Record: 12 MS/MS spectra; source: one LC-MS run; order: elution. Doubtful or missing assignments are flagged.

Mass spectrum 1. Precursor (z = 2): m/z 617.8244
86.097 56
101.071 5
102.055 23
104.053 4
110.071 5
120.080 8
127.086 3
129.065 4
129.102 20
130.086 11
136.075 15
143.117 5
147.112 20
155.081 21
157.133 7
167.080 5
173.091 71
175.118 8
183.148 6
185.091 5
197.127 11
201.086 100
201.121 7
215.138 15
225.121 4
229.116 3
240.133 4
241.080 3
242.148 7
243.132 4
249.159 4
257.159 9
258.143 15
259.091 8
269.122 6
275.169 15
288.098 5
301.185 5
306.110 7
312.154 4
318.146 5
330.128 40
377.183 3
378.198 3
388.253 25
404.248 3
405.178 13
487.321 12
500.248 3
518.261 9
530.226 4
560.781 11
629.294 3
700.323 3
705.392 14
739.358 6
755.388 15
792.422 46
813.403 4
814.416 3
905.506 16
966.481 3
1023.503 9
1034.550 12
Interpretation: AEEISSMVLQK (99%)
Elemental formula: C52H91N13O19S; Calculated monoisotopic mass: 1233.6275 Da; Error: +5.5 ppm; Explained intensity: 74%; Residues whose order the peaks leave open: A1-E2, S6-M7
Peaks accounted for: 86.097 is Imm-L/I, 101.071 is Imm-Q, 102.055 is Imm-E, 104.053 is Imm-M, 129.102 is y1-H2O, 130.086 is y1-NH3, 147.112 is y1, 173.091 is a2, 201.086 is b2, 201.121 is internal IS, 215.138 is internal EI-CO, 225.121 is internal EI-H2O, 241.080 is internal EE-H2O, 242.148 is internal LQ, 243.132 is internal EI, 257.159 is y2-H2O, 258.143 is y2-NH3, 259.091 is internal EE, 275.169 is y2, 288.098 is internal SSM-H2O, 306.110 is internal SSM, 318.146 is internal SMV, 330.128 is b3, 388.253 is y3, 405.178 is internal SSMV, 487.321 is y4, 705.392 is y6, 792.422 is y7, 905.506 is y8, 1034.550 is y9

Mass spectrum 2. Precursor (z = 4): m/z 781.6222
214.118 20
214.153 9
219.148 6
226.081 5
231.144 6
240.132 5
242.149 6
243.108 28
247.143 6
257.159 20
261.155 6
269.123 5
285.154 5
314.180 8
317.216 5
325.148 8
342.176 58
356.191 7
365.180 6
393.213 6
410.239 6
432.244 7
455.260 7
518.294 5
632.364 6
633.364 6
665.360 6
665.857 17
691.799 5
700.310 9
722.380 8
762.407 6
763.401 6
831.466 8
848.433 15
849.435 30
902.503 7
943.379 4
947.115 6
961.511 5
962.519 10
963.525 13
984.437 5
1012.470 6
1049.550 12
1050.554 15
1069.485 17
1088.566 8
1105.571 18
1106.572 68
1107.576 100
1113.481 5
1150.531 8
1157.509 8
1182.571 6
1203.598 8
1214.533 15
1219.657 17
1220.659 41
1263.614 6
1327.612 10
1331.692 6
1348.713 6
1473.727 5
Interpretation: GAGVGGGNDEREQTLNQLLTEM[Oxidation]DGFKENK (90%)
Elemental formula: C128H207N39O50S; Calculated monoisotopic mass: 3122.4575 Da; Error: +0.7 ppm; Explained intensity: 21%; Residues whose order the peaks leave open: G1-V4, G6-L18, M22-D23, K26-E27, N28-K29
Peaks accounted for: 257.159 is a4, 261.155 is y2, 285.154 is b4, 314.180 is a5, 342.176 is b5, 518.294 is y4, 665.360 is y5, 722.380 is y6, 947.115 is y25(3+), 984.437 is y8, 1113.481 is y9, 1150.531 is y10-CH4SO, 1214.533 is y10, 1263.614 is y11-CH4SO, 1327.612 is y11
Further peaks fit a co-eluting peptide: VNQIGSISESIDAVK, charge 2, m/z 780.42; its peaks: 214.118 is b2, 317.216 is y3, 432.244 is y4, 455.260 is b4, 848.433 is y8, 961.511 is y9, 1105.571 is y11

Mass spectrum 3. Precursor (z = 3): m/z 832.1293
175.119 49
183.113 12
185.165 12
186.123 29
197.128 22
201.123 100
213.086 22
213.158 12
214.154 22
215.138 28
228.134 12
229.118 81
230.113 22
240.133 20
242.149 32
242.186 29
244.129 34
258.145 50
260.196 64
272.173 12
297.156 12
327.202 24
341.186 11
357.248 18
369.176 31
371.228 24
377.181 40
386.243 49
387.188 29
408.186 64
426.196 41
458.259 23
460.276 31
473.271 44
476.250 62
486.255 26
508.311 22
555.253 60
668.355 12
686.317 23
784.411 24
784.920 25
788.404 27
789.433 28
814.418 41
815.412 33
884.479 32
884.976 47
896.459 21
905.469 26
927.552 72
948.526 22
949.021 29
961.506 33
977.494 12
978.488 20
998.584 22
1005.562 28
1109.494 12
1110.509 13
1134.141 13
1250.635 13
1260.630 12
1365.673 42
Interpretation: VETGVIKPGIHAM[Oxidation]FAPSGIIAEIK (90%)
Elemental formula: C114H188N28O32S; Calculated monoisotopic mass: 2493.3665 Da; Error: -0.2 ppm; Explained intensity: 43%; Residues whose order the peaks leave open: V1-E2, T3-G4, P8-F14, P16-I19, A21-E22, I23-K24
Peaks accounted for: 201.123 is a2, 229.118 is b2, 240.133 is internal TGV-H2O, 242.186 is y2-H2O, 258.145 is internal TGV, 260.196 is y2, 369.176 is b4-H2O, 371.228 is y3-H2O, 387.188 is b4, 458.259 is a5, 460.276 is y4, 486.255 is b5, 784.411 is b15(2+), 784.920 is b15(2+) 13C, 884.479 is y17(2+), 884.976 is y17(2+) 13C, 896.459 is b18-NH3(2+), 927.552 is y9, 948.526 is y18(2+), 949.021 is y18(2+) 13C, 961.506 is b19(2+), 998.584 is y10

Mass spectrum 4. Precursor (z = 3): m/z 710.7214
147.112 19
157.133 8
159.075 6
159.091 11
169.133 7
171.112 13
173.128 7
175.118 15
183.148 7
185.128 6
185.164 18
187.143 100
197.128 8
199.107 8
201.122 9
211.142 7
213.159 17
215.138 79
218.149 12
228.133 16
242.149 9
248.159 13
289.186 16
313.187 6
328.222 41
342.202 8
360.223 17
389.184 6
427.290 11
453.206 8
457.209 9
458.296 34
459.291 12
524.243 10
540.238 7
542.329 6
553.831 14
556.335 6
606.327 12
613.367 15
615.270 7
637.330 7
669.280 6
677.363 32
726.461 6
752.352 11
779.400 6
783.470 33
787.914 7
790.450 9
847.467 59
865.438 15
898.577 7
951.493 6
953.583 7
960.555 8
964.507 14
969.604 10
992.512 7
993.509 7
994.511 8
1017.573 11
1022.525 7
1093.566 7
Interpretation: TILVEPTSGNTGIGLAM[Oxidation]VAAAK (99%)
Elemental formula: C92H160N24O31S; Calculated monoisotopic mass: 2129.1402 Da; Error: +1.0 ppm; Explained intensity: 70%; Residues whose order the peaks leave open: T1-I2, P6-T11
Peaks accounted for: 147.112 is y1, 157.133 is internal LA-CO, 159.075 is internal TG, 171.112 is internal GI, 185.128 is internal LA, 185.164 is internal LV-CO, 187.143 is a2, 197.128 is b2-H2O, 199.107 is internal PT, 201.122 is y2-NH3, 213.159 is internal LV, 215.138 is b2, 218.149 is y2, 228.133 is internal GIG, 242.149 is internal GLA, 289.186 is y3, 313.187 is internal VAAA, 328.222 is b3, 342.202 is internal LVE, 360.223 is y4, 389.184 is internal GLAM[Oxidation], 427.290 is b4, 459.291 is y5, 542.329 is y6-CH4SO, 556.335 is b5, 606.327 is y6, 613.367 is y7-CH4SO, 677.363 is y7, 779.400 is y17-NH3(2+), 783.470 is y9-CH4SO, 787.914 is y17(2+), 790.450 is y8, 847.467 is y9, 960.555 is y10, 994.511 is b10-H2O, 1017.573 is y11

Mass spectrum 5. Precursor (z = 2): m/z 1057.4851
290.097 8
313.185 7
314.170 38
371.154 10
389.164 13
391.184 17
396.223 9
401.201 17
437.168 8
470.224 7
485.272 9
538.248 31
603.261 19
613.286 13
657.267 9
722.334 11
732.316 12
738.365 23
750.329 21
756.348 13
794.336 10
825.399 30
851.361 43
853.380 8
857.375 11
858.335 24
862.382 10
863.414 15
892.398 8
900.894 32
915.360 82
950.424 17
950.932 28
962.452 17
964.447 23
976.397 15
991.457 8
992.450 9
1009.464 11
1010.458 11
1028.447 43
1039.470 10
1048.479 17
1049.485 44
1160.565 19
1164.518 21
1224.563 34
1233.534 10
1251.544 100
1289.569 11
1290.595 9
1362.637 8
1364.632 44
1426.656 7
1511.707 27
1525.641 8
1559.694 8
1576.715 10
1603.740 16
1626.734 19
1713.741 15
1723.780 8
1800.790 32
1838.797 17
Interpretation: DVVSSDFISDSHSSIFDEK (99%)
Elemental formula: C91H136N22O36; Calculated monoisotopic mass: 2112.9488 Da; Error: +3.3 ppm; Explained intensity: 64%; Residues whose order the peaks leave open: D1-V2, E18-K19
Peaks accounted for: 290.097 is internal SSD, 314.170 is b3, 389.164 is internal VSSD, 391.184 is y3, 401.201 is b4, 437.168 is internal SSDF, 470.224 is b5-H2O, 538.248 is y4, 603.261 is b6, 722.334 is a7, 732.316 is b14(2+), 738.365 is y6, 750.329 is b7, 756.348 is y13(2+), 825.399 is y7, 853.380 is b16-H2O(2+), 857.375 is y15(2+), 862.382 is b16(2+), 863.414 is b8, 892.398 is y16-NH3(2+), 900.894 is y16(2+), 950.424 is y17(2+), 950.932 is y17(2+) 13C, 962.452 is y8, 991.457 is y18-NH3(2+), 1048.479 is parent-H2O(2+), 1049.485 is y9, 1164.518 is y10, 1233.534 is y11-H2O, 1251.544 is y11, 1289.569 is b12, 1364.632 is y12, 1511.707 is y13, 1576.715 is b15, 1626.734 is y14, 1713.741 is y15, 1723.780 is b16, 1800.790 is y16, 1838.797 is b17

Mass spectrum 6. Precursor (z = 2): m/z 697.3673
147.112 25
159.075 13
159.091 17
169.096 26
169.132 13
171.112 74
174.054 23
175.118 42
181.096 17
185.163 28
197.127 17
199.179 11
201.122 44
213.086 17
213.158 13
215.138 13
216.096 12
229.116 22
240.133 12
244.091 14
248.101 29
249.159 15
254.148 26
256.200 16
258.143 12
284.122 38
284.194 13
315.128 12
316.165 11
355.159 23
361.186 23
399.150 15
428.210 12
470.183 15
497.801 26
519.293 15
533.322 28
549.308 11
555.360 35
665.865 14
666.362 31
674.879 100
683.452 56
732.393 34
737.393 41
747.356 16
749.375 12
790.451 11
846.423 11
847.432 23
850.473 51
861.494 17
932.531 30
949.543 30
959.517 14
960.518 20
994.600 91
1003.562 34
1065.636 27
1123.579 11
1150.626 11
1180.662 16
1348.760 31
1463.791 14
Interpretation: GTLYLVDLAGSER (70%)
Peaks accounted for: 159.075 is b2, 175.118 is y1, 254.148 is b3-H2O, 747.356 is y7, 846.423 is y8, 959.517 is y9

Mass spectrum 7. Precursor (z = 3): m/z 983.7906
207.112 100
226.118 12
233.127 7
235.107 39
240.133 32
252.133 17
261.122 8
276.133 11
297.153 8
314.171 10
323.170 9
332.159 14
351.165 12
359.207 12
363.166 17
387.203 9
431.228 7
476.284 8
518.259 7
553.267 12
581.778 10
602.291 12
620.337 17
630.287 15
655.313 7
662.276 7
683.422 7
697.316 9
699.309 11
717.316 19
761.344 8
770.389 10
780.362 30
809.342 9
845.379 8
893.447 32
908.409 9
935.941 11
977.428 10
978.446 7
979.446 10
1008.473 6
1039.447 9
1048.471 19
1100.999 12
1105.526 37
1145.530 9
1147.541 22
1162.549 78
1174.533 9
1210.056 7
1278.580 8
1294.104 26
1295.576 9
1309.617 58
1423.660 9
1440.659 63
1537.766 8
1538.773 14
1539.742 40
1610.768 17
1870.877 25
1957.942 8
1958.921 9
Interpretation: SFQPAAFGGESPYAVMFGPDIC[Carbamidomethyl]GSSNKK (99%)
Elemental formula: C131H193N33O41S2; Calculated monoisotopic mass: 2948.3473 Da; Error: +0.9 ppm; Explained intensity: 68%; Residues whose order the peaks leave open: S1-F2, P4-A5, G8-S11, P12-Y13, A14-V15, G23-S24, S25-K28
Peaks accounted for: 207.112 is a2, 226.118 is internal QP, 233.127 is internal PY-CO, 235.107 is b2, 240.133 is internal PAA, 261.122 is internal PY, 276.133 is internal FQ, 297.153 is internal QPA, 332.159 is internal PYA, 363.166 is b3, 387.203 is internal PAAF, 431.228 is internal PYAV, 476.284 is y4, 553.267 is y10(2+), 581.778 is y11(2+), 602.291 is b6, 620.337 is y6, 655.313 is y12(2+), 780.362 is y7, 893.447 is y8, 935.941 is y17(2+), 1008.473 is y9, 1100.999 is y21(2+), 1105.526 is y10, 1145.530 is y11-NH3, 1162.549 is y11, 1174.533 is y22(2+), 1210.056 is y23(2+), 1294.104 is y25(2+), 1309.617 is y12, 1440.659 is y13, 1610.768 is y15, 1870.877 is y17

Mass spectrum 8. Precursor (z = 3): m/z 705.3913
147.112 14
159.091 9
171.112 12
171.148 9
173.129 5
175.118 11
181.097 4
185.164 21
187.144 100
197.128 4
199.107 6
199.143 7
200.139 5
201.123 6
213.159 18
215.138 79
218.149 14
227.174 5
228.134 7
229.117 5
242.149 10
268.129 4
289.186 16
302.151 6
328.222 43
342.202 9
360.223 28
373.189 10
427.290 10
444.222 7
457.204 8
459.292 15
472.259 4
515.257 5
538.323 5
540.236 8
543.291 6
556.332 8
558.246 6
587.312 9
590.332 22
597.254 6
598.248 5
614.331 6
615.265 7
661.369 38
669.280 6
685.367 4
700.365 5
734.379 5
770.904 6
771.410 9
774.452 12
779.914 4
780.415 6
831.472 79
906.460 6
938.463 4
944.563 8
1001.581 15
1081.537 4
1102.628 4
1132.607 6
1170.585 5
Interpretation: TILVEPTSGNTGIGLAMVAAAK (99%)
Elemental formula: C92H160N24O30S; Calculated monoisotopic mass: 2113.1453 Da; Error: +3.2 ppm; Explained intensity: 82%; Residues whose order the peaks leave open: T1-I2, P6-N10
Peaks accounted for: 147.112 is y1, 171.112 is internal GI, 181.097 is internal PT-H2O, 185.164 is internal LV-CO, 187.144 is a2, 197.128 is b2-H2O, 199.107 is internal PT, 200.139 is y2-H2O, 201.123 is y2-NH3, 213.159 is internal LV, 215.138 is b2, 218.149 is y2, 227.174 is internal IL, 228.134 is internal GIG, 229.117 is internal VE, 242.149 is internal GLA, 289.186 is y3, 302.151 is internal AMV, 328.222 is b3, 342.202 is internal LVE, 360.223 is y4, 373.189 is internal GLAM, 427.290 is b4, 457.204 is internal PTSGN, 459.292 is y5, 538.323 is b5-H2O, 556.332 is b5, 558.246 is internal PTSGNT, 590.332 is y6, 661.369 is y7, 770.904 is y17-H2O(2+), 771.410 is y17-H2O(2+) 13C, 774.452 is y8, 779.914 is y17(2+), 780.415 is y17(2+) 13C, 831.472 is y9, 944.563 is y10, 1001.581 is y11, 1102.628 is y12

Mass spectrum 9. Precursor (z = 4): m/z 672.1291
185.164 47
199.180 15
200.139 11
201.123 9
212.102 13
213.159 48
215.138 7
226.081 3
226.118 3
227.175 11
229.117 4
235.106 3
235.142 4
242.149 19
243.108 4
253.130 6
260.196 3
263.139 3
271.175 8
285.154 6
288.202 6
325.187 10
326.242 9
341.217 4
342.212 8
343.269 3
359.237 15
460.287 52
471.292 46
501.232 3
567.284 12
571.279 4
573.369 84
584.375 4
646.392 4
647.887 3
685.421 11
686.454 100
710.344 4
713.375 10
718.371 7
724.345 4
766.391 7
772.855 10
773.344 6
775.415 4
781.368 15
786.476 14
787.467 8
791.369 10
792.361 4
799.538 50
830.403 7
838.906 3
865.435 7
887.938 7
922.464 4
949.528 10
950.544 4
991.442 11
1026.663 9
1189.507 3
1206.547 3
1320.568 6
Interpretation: IVLQGSDFSDNKNLQNLLILTAIR (90%)
Elemental formula: C119H201N33O37; Calculated monoisotopic mass: 2684.4861 Da; Error: +0.4 ppm; Explained intensity: 62%; Residues whose order the peaks leave open: I1-V2, Q4-D7, F8-L14, N16-L17, I23-R24
Peaks accounted for: 185.164 is a2, 199.180 is internal LL-CO, 213.159 is b2, 215.138 is internal LT, 227.175 is internal LL, 235.106 is internal FS, 242.149 is internal LQ, 243.108 is internal QN, 271.175 is y2-NH3, 288.202 is y2, 326.242 is b3, 341.217 is internal VLQ, 342.212 is y3-NH3, 359.237 is y3, 460.287 is y4, 573.369 is y5, 686.454 is y6, 713.375 is b7, 766.391 is b14(2+), 799.538 is y7, 1026.663 is y9
Further peaks fit a co-eluting peptide: DRAIDYGAEIVNGLVTSIDIPADHK, charge 4, m/z 671.35; its peaks: 567.284 is y5, 571.279 is b5, 791.369 is b7, 991.442 is b9

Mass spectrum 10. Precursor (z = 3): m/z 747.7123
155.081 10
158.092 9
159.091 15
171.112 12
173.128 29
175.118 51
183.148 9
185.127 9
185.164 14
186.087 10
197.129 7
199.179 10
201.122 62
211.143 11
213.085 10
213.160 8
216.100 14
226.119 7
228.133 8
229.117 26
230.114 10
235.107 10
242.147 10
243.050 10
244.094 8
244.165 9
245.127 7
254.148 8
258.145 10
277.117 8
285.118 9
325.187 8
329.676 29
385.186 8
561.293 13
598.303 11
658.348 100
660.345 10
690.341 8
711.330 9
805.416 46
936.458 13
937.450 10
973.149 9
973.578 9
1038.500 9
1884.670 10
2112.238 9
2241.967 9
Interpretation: DLYANIVLSGGTTMFPGISER (90%)
Elemental formula: C99H157N25O32S; Calculated monoisotopic mass: 2240.1147 Da; Error: +0.2 ppm; Explained intensity: 60%; Residues whose order the peaks leave open: D1-L2, Y3-I6, V7-T13, G17-E20
Peaks accounted for: 155.081 is internal PG, 158.092 is y1-NH3, 171.112 is internal GI, 175.118 is y1, 185.164 is internal IV-CO, 186.087 is internal AN, 201.122 is a2, 213.160 is internal IV, 228.133 is internal NI, 229.117 is b2, 235.107 is internal YA, 245.127 is internal FP, 258.145 is internal LSG, 329.676 is y6(2+), 561.293 is y5, 658.348 is y6, 690.341 is b6, 805.416 is y7, 936.458 is y8

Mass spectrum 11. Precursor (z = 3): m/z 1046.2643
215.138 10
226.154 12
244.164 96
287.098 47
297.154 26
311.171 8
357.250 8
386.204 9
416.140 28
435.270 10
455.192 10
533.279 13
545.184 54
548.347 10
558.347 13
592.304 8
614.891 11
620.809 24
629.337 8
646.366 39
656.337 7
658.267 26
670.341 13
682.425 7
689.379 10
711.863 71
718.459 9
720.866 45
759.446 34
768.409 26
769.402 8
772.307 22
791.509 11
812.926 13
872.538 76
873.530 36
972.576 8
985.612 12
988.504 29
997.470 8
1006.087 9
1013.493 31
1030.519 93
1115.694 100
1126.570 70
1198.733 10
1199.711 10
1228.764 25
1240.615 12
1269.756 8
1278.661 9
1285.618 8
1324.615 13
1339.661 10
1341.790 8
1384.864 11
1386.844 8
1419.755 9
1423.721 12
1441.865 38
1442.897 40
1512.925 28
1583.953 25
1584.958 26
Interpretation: NDEELNKLLGNVTIAAGGVLPNIHAILLPK (85%)
Elemental formula: C141H238N38O42; Calculated monoisotopic mass: 3135.7656 Da; Error: +1.7 ppm; Explained intensity: 51%; Residues whose order the peaks leave open: N1-G10, G18-V19, P21-I23, H24-L27, P29-K30
Peaks accounted for: 215.138 is internal TI, 226.154 is y2-H2O, 244.164 is y2, 357.250 is y3, 435.270 is internal IHAI, 533.279 is internal PNIHA, 558.347 is y10(2+), 614.891 is y11(2+), 620.809 is b11(2+), 646.366 is internal PNIHAI, 670.341 is b12(2+), 711.863 is b13-H2O(2+), 720.866 is b13(2+), 768.409 is b14-H2O(2+), 791.509 is y7, 812.926 is b15(2+), 1006.087 is y20(2+), 1115.694 is y10, 1126.570 is b10, 1228.764 is y11, 1240.615 is b11, 1339.661 is b12, 1384.864 is y13, 1423.721 is b13-NH3, 1441.865 is y14, 1512.925 is y15, 1583.953 is y16, 1584.958 is y16 13C

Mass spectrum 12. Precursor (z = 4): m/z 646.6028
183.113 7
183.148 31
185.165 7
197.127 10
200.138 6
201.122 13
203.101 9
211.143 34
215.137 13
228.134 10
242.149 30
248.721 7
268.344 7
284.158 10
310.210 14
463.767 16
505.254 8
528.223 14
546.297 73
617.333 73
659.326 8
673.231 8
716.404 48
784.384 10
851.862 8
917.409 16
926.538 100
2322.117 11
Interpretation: TTVEDIEELSSLLQVPLVAGTVNR (90%)
Elemental formula: C112H191N29O40; Calculated monoisotopic mass: 2582.3803 Da; Error: +0.7 ppm; Explained intensity: 87%; Residues whose order the peaks leave open: V3-I6, L9-V15, P16-L17, G20-R24
Peaks accounted for: 183.113 is internal TV-H2O, 183.148 is internal PL-CO, 197.127 is internal VP, 200.138 is internal QV-CO, 201.122 is internal TV, 203.101 is b2, 211.143 is internal PL, 228.134 is internal QV, 242.149 is internal LQ, 284.158 is b3-H2O, 310.210 is internal VPL, 463.767 is y9(2+), 528.223 is b5-H2O, 546.297 is y5, 617.333 is y6, 659.326 is b6, 716.404 is y7, 917.409 is b8, 926.538 is y9

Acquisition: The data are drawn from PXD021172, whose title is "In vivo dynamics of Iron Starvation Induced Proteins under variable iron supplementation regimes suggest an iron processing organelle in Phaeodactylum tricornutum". Species sampled: Phaeodactylum tricornutum. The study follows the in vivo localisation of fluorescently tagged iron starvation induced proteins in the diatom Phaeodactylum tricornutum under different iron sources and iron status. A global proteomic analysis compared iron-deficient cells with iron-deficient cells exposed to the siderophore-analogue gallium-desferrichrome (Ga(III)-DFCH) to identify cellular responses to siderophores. Experimental condition: material: cells. Proteolysis was carried out with trypsin. Spectra from Q Exactive Plus.